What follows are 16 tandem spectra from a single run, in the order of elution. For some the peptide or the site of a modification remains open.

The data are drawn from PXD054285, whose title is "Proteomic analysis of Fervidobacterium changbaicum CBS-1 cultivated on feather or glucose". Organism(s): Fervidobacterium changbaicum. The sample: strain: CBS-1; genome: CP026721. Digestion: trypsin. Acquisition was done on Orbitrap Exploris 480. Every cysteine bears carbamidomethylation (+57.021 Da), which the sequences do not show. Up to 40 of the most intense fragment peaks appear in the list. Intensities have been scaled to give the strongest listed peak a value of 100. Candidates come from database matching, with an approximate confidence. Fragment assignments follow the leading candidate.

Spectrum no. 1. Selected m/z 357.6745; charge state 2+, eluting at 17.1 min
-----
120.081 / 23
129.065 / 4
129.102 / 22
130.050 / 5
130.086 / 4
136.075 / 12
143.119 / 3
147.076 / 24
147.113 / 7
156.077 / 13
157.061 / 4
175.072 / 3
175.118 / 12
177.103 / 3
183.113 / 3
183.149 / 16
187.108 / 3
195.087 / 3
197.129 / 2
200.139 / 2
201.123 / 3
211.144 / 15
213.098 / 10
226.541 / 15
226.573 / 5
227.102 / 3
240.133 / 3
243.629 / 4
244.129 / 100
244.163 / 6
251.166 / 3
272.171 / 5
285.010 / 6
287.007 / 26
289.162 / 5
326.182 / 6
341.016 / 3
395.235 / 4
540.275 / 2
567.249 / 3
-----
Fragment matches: 147.076 (a2) | 156.077 (y1) | 157.061 (b2-H2O) | 175.072 (b2) | 195.087 (y2-H2O) | 213.098 (y2) | 326.182 (y3) | 540.275 (y5)
Candidate sequences:
#1 SSDVIGH (35%)
Measured neutral mass: 713.334 Da

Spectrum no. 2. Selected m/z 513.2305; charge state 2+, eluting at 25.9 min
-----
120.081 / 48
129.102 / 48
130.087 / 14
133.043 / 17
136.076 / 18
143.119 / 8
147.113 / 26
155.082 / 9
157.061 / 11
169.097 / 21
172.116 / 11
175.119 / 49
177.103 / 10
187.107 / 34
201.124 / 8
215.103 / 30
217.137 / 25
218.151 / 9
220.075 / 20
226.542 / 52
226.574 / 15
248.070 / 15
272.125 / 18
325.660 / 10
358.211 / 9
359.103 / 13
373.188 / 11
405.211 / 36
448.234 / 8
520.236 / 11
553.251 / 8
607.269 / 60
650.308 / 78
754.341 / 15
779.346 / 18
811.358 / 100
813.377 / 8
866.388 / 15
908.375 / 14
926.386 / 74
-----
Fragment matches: 120.081 (imm. F) | 175.119 (y1) | 187.107 (a2) | 215.103 (b2) | 272.125 (b3) | 405.211 (y3) | 520.236 (y4) | 607.269 (y5) | 754.341 (y6) | 811.358 (y7) | 908.375 (y8-H2O) | 926.386 (y8)
Candidate sequences:
#1 VDGFSDTER (99%)
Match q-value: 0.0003
Measured neutral mass: 1024.446 Da
Order taken from the database: T7-E8

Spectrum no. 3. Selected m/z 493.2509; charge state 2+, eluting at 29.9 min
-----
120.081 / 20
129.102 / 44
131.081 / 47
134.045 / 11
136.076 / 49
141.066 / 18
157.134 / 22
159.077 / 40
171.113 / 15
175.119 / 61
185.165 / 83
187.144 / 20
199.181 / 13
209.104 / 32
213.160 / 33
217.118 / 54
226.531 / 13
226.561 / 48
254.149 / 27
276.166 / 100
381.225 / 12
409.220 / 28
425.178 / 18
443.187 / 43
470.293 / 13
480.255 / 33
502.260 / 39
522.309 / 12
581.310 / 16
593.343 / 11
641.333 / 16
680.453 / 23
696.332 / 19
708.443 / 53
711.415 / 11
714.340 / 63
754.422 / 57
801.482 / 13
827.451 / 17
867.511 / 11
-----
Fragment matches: 131.081 (a2) | 134.045 (y1) | 141.066 (b2-H2O) | 159.077 (b2) | 254.149 (b3-H2O) | 409.220 (internal-GTIH) | 425.178 (y4-H2O) | 443.187 (y4) | 696.332 (y7-H2O) | 714.340 (y7)
Candidate sequences:
#1 GTLGTIHATD (45%)
#2 GTIGTIHATD (40%)
Leucine and isoleucine cannot be told apart here.
Measured neutral mass: 984.487 Da

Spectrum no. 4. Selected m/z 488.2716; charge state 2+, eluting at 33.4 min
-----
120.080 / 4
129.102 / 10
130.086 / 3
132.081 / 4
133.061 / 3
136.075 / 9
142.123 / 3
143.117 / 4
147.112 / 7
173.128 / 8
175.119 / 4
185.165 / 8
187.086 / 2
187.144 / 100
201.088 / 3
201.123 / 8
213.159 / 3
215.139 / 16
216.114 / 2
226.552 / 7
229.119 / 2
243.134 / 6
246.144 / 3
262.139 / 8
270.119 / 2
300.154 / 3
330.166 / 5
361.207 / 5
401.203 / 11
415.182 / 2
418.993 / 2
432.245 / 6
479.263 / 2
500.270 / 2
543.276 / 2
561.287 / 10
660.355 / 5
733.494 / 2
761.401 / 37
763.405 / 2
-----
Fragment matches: 129.102 (y1-H2O) | 130.086 (y1-NH3) | 147.112 (y1) | 173.128 (internal-TV-CO) | 187.144 (a2) | 201.088 (internal-EA) | 201.123 (internal-TV) | 215.139 (b2) | 229.119 (internal-VE) | 262.139 (y2) | 300.154 (internal-VEA) | 330.166 (internal-TVE) | 361.207 (y3) | 401.203 (internal-TVEA) | 415.182 (internal-EAVD) | 432.245 (y4) | 479.263 (precursor-H2O++) | 543.276 (y5-H2O) | 561.287 (y5) | 660.355 (y6) | 761.401 (y7)
Candidate sequences:
#1 TITVEAVDK (99%)
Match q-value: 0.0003
Measured neutral mass: 974.529 Da
Order taken from the database: T1-I2

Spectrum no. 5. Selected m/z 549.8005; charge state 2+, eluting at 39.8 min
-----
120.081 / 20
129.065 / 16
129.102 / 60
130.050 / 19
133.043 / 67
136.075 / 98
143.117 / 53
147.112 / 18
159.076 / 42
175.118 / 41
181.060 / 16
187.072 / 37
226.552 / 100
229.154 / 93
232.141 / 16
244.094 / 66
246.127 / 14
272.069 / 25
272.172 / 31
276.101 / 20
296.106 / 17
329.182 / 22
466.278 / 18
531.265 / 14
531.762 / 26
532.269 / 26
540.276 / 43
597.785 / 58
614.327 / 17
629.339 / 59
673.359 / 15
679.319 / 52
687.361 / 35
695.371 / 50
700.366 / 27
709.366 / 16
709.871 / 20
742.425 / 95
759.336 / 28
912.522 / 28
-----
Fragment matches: 129.102 (y1-H2O) | 136.075 (imm. Y) | 147.112 (y1) | 159.076 (a2) | 187.072 (b2) | 244.094 (b3) | 466.278 (y3) | 629.339 (y4) | 742.425 (y5) | 912.522 (y7)
Candidate sequences:
#1 DAGILYYRK (99%)
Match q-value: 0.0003
Measured neutral mass: 1097.586 Da
Order taken from the database: D1-A2, Y7-R8

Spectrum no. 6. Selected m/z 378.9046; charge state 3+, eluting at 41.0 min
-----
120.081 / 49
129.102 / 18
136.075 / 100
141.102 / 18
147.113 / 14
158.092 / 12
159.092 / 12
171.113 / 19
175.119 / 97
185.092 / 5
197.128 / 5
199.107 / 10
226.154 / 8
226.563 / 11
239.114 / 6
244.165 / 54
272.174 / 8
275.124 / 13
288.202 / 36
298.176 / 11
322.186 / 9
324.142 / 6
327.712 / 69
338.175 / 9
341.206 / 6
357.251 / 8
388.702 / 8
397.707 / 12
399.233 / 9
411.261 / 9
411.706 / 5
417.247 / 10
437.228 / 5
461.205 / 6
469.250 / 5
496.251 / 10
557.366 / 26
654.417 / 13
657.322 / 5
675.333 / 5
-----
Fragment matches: 129.102 (y1-H2O) | 147.113 (y1) | 341.206 (y6++)
Candidate sequences:
#1 GAIIVHNVLAK (45%)
Measured neutral mass: 1133.692 Da

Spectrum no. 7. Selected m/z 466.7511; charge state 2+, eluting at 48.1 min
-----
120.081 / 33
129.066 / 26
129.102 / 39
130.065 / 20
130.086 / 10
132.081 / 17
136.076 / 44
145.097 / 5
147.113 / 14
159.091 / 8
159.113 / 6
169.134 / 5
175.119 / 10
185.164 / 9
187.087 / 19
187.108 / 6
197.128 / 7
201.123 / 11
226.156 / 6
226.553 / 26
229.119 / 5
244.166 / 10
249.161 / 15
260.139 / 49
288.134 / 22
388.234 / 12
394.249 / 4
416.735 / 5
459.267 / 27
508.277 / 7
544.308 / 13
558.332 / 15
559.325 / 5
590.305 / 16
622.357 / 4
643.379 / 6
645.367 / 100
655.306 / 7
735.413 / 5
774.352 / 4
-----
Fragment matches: 159.091 (imm. W) | 175.119 (y1) | 260.139 (a2) | 288.134 (b2) | 388.234 (y4) | 459.267 (y5) | 558.332 (y6) | 645.367 (y7)
Candidate sequences:
#1 TWSVAGVGR (99%)
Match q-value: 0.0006
Measured neutral mass: 931.488 Da
Order taken from the database: T1-W2, G6-G8

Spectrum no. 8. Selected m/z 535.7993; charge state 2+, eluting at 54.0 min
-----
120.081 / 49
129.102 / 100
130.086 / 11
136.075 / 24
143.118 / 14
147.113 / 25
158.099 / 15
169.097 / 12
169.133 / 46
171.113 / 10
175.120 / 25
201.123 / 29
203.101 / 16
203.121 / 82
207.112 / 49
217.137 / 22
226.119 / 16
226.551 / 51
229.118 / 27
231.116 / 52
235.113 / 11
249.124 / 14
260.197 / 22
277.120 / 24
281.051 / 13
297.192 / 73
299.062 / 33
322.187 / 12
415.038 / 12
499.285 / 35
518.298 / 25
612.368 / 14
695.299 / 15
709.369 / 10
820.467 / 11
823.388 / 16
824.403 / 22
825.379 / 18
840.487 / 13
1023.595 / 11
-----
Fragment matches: 203.101 (y2) | 203.121 (a2) | 231.116 (b2) | 499.285 (y5) | 612.368 (y6) | 840.487 (y8)
Candidate sequences:
#1 MVVELPAKPS (75%)
Measured neutral mass: 1069.584 Da

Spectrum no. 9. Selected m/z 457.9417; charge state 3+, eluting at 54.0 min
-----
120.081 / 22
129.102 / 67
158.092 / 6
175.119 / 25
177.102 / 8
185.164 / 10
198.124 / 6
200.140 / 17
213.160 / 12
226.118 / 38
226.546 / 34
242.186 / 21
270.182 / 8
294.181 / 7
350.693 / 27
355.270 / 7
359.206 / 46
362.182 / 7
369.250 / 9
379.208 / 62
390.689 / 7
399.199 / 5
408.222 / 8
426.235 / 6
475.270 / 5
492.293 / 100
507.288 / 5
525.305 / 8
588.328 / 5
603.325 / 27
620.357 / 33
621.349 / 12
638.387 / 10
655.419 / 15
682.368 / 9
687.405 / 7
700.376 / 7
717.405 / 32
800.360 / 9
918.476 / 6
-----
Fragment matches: 120.081 (imm. F) | 158.092 (y1-NH3) | 175.119 (y1) | 185.164 (internal-IV-CO) | 198.124 (internal-PQ-CO) | 213.160 (internal-IV) | 226.118 (internal-PQ) | 242.186 (b2) | 350.693 (y6-NH3++) | 355.270 (b3) | 359.206 (y6++) | 362.182 (y3-NH3) | 379.208 (y3) | 475.270 (y4-NH3) | 492.293 (y4) | 603.325 (y5-NH3) | 620.357 (y5) | 621.349 (y11-NH3++) | 638.387 (b6-NH3) | 655.419 (b6) | 700.376 (y6-NH3) | 717.405 (y6) | 918.476 (y8)
Candidate sequences:
#1 IKIVSNPQLGFR (98%)
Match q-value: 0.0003
Measured neutral mass: 1370.803 Da
Order taken from the database: I1-K2, S5-N6, G10-F11

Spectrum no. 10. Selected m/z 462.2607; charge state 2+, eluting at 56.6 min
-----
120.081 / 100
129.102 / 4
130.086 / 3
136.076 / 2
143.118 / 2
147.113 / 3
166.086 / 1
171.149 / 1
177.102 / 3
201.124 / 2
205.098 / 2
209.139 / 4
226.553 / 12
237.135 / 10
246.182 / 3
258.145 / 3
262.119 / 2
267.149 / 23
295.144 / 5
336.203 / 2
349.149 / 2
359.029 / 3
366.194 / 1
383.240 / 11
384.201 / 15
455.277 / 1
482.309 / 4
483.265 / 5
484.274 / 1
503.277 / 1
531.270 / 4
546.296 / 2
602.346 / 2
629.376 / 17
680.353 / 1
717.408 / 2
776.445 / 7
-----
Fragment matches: 120.081 (imm. F) | 129.102 (y1-H2O) | 130.086 (y1-NH3) | 147.113 (y1) | 209.139 (internal-VH-CO) | 237.135 (internal-VH) | 246.182 (y2) | 267.149 (a2) | 295.144 (b2) | 336.203 (internal-VHV) | 383.240 (y3) | 384.201 (internal-FVH) | 482.309 (y4) | 531.270 (internal-FFVH) | 629.376 (y5) | 776.445 (y6)
Candidate sequences:
#1 FFFVHVK (99%)
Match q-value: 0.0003
Measured neutral mass: 922.507 Da
Order taken from the database: none

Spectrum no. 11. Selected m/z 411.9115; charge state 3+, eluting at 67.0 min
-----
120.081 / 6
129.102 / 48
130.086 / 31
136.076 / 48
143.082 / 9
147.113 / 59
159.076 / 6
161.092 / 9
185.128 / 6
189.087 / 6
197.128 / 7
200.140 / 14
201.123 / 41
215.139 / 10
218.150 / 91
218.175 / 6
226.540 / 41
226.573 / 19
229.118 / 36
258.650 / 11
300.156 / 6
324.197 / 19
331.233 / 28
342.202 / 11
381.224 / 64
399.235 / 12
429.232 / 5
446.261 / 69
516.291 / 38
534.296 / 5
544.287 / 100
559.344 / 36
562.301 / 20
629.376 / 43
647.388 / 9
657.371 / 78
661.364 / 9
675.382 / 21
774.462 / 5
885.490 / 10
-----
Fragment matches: 129.102 (y1-H2O) | 130.086 (y1-NH3) | 136.076 (imm. Y) | 147.113 (y1) | 185.128 (internal-IA) | 200.140 (y2-H2O) | 201.123 (y2-NH3) | 215.139 (a2) | 218.150 (y2) | 229.118 (internal-LD) | 300.156 (internal-DIA) | 331.233 (y3) | 342.202 (internal-LLD) | 381.224 (b3-H2O) | 399.235 (b3) | 429.232 (y4-NH3) | 446.261 (y4) | 544.287 (b4-H2O) | 559.344 (y5) | 562.301 (b4) | 647.388 (a5) | 657.371 (b5-H2O) | 675.382 (b5) | 885.490 (b7-H2O)
Candidate sequences:
#1 EIRYLLDIAK (99%)
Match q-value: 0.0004
Measured neutral mass: 1232.713 Da
Order taken from the database: E1-R3

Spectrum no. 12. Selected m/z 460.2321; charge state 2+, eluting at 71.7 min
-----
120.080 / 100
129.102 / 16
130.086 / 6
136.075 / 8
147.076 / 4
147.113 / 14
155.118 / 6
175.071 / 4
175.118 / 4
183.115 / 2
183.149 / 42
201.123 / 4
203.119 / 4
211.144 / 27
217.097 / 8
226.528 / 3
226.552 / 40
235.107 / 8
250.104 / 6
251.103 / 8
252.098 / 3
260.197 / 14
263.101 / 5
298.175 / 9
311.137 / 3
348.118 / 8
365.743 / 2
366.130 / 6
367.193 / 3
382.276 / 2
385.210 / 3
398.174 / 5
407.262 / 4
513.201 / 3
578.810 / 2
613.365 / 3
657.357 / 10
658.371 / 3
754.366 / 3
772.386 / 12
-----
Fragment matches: 120.080 (imm. F) | 129.102 (y1-H2O) | 130.086 (y1-NH3) | 136.075 (imm. Y) | 147.113 (y1) | 235.107 (a2) | 251.103 (internal-SY) | 260.197 (y2) | 263.101 (b2) | 311.137 (internal-YF) | 348.118 (internal-DSY-H2O) | 366.130 (internal-DSY) | 398.174 (internal-SYF) | 407.262 (y3) | 513.201 (b4) | 657.357 (y5) | 754.366 (y6-H2O) | 772.386 (y6)
Candidate sequences:
#1 FDSYFIK (98%)
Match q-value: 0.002
Measured neutral mass: 918.450 Da
Order taken from the database: S3-Y4

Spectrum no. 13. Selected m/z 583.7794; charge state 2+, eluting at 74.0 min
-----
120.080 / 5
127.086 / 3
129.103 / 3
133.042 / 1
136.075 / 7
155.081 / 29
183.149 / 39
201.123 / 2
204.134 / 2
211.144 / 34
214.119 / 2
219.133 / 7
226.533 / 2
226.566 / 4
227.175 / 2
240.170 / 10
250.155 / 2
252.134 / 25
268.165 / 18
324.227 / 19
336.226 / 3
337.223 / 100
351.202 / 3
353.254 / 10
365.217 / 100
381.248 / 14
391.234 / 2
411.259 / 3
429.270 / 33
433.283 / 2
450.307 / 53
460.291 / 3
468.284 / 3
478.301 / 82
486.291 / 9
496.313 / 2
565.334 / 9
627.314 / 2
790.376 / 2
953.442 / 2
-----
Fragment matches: 120.080 (imm. F) | 129.103 (y1-H2O) | 136.075 (imm. Y) | 204.134 (y2) | 214.119 (b3) | 351.202 (y3) | 627.314 (y5) | 790.376 (y6) | 953.442 (y7)
Candidate sequences:
#1 GGVYYFEFGK (80%)
Measured neutral mass: 1165.544 Da

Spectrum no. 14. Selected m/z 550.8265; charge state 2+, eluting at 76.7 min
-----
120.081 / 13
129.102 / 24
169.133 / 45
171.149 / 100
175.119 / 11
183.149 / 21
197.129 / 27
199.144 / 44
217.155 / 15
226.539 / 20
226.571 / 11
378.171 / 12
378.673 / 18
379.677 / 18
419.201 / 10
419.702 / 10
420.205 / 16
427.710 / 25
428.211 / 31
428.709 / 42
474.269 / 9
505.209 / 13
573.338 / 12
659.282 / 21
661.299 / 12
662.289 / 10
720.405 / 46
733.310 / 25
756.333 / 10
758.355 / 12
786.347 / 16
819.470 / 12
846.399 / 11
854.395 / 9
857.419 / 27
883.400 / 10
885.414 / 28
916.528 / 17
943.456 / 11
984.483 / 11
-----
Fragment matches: 120.081 (imm. F) | 175.119 (y1) | 474.269 (y4) | 573.338 (y5) | 720.405 (y6) | 819.470 (y7) | 916.528 (y8)
Candidate sequences:
#1 IAPVFVALDR (90%)
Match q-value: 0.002
Measured neutral mass: 1099.638 Da
Order taken from the database: I1-A2, A7-D9

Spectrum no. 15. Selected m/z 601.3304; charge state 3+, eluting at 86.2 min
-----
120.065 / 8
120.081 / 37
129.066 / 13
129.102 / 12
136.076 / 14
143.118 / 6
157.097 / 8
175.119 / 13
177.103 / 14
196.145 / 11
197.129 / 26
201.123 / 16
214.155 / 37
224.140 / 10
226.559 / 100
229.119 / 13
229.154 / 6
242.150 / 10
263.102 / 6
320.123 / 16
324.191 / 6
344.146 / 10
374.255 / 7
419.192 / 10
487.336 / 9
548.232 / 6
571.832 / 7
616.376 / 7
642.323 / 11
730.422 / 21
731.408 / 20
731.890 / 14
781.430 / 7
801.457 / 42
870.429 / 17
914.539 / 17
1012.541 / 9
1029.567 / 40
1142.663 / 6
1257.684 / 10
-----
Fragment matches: 120.081 (imm. F) | 129.102 (internal-VG-CO) | 157.097 (internal-VG) | 175.119 (y1) | 201.123 (internal-DI-CO) | 214.155 (a2) | 224.140 (b2-H2O) | 229.119 (internal-DI) | 242.150 (b2) | 263.102 (internal-FD) | 320.123 (internal-GFD) | 324.191 (b3-NH3) | 344.146 (internal-DID) | 374.255 (y3) | 419.192 (internal-VGFD) | 487.336 (y4) | 571.832 (y10++) | 616.376 (y5) | 642.323 (b6-H2O) | 730.422 (y6) | 801.457 (y7) | 870.429 (b8-H2O) | 914.539 (y8) | 1012.541 (y9-NH3) | 1029.567 (y9) | 1142.663 (y10) | 1257.684 (y11)
Candidate sequences:
#1 QIVGFDIDIANELAKR (99%)
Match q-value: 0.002
Measured neutral mass: 1800.969 Da
Order taken from the database: Q1-I2, V3-F5, A14-K15

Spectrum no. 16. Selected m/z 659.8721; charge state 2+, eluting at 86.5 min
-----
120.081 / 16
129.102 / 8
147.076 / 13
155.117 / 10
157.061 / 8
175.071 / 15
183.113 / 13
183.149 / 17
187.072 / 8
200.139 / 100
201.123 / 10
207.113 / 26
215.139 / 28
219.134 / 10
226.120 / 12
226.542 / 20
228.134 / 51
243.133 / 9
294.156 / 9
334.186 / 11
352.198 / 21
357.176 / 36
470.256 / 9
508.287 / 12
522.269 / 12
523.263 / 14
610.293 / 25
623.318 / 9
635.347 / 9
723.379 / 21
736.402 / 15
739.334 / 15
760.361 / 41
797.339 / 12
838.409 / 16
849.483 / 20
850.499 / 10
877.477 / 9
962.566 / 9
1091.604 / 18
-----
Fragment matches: 200.139 (a2) | 215.139 (y2) | 228.134 (b2) | 243.133 (internal-IE) | 294.156 (internal-GVH) | 334.186 (y3-H2O) | 352.198 (y3) | 357.176 (b3) | 470.256 (b4) | 508.287 (y5) | 623.318 (y6) | 736.402 (y7) | 849.483 (y8) | 962.566 (y9) | 1091.604 (y10)
Candidate sequences:
#1 NIEIILDGVHPV (99%)
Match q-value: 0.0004
Measured neutral mass: 1317.730 Da
Order taken from the database: N1-I2, G8-V9, P11-V12